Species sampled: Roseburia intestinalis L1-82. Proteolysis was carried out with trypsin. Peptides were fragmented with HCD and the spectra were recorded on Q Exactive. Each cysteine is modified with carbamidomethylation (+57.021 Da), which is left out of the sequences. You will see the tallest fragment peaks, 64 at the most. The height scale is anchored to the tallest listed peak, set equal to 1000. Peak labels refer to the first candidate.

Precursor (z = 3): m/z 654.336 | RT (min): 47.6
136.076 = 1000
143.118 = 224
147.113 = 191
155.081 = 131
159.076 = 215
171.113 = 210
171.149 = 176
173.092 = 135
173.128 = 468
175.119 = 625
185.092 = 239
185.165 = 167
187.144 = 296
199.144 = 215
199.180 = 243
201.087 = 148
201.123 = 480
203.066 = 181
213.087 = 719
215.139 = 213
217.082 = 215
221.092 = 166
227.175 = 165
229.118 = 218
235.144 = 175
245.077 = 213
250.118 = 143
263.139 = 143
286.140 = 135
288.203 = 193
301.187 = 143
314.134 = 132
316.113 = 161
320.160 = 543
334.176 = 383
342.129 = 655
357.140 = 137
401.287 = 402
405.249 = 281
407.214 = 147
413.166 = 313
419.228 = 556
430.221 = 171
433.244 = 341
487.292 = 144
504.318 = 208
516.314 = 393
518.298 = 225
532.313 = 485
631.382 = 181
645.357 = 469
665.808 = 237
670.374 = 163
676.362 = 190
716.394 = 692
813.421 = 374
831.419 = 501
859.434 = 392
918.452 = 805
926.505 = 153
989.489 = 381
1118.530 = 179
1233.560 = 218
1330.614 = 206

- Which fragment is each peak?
  175.119 [y1 +R]; 288.203 [y2 +I]; 401.287 [y3 +L]; 516.314 [y4 +D]; 645.357 [y5 +E]; 716.394 [y6 +A]; 831.419 [y7 +D]; 918.452 [y8 +S]; 989.489 [y9 +A]; 1118.530 [y10 +E]; 1233.560 [y11 +D]; 1330.614 [y12 +P]; 665.808 [y12^2]; 171.113 [b2 +IG]; 334.176 [b3 +Y]; 433.244 [b4 +V]; 532.313 [b5 +V]; 631.382 [b6 +V]; 143.118 [a2]; 405.249 [a4]; 504.318 [a5]; 159.076 [internal AS]; 171.149 [internal VV-CO]; 173.092 [internal EA-CO]; 185.092 [internal PD-CO]; 199.144 [internal VV]; 199.180 [internal LI-CO]; 201.087 [internal EA]; 201.123 [internal DL-CO]; 203.066 [internal SD]; 213.087 [internal PD]; 217.082 [internal DE-CO]; 221.092 [internal GY]; 227.175 [internal LI]; 229.118 [internal DL]; 235.144 [internal YV-CO]; 245.077 [internal DE]; 263.139 [internal YV]; 316.113 [internal DEA]; 320.160 [internal GYV]; 342.129 [internal PDE]; 413.166 [internal PDEA]; 419.228 [internal GYVV]; 136.076 [imm(Y)]

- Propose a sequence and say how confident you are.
  - IGYVVVPDEASDAEDLIR: 99%

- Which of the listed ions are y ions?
  y1, y2, y3, y4, y5, y6, y7, y8, y9, y10, y11 and y12.

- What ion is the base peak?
  The ion observed at m/z 136.076 is imm(Y). It represents the immonium ion of tyrosine.